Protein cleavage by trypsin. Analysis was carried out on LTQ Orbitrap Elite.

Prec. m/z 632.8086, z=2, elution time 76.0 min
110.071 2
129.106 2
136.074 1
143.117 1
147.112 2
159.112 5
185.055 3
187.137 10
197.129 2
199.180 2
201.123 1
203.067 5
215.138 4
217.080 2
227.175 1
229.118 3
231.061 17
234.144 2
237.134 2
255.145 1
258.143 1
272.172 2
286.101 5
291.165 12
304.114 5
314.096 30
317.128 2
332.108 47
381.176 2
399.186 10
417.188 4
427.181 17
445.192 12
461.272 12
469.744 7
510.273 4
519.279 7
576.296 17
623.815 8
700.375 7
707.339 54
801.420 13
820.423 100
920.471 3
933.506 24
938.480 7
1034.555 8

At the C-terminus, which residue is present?
Lysine, written K.

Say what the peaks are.
147.112 = y(1) +K, 234.144 = y(2) +S, 291.165 = y(3) +G, 461.272 = y(5) +GI, 576.296 = y(6) +D, 707.339 = y(7) +M, 820.423 = y(8) +I, 933.506 = y(9) +I, 1034.555 = y(10) +T, 231.061 = b(2) +DD, 332.108 = b(3) +T, 445.192 = b(4) +I, 314.096 = b(3)-H2O, 427.181 = b(4)-H2O, 203.067 = a(2), 304.114 = a(3), 197.129 = internal-TI-H2O, 199.180 = internal-II-CO, 215.138 = internal-TI, 217.080 = internal-DT, 227.175 = internal-II, 258.143 = internal-IGS

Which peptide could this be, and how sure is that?
DDTIIMDGIGSK
P(correct): 99%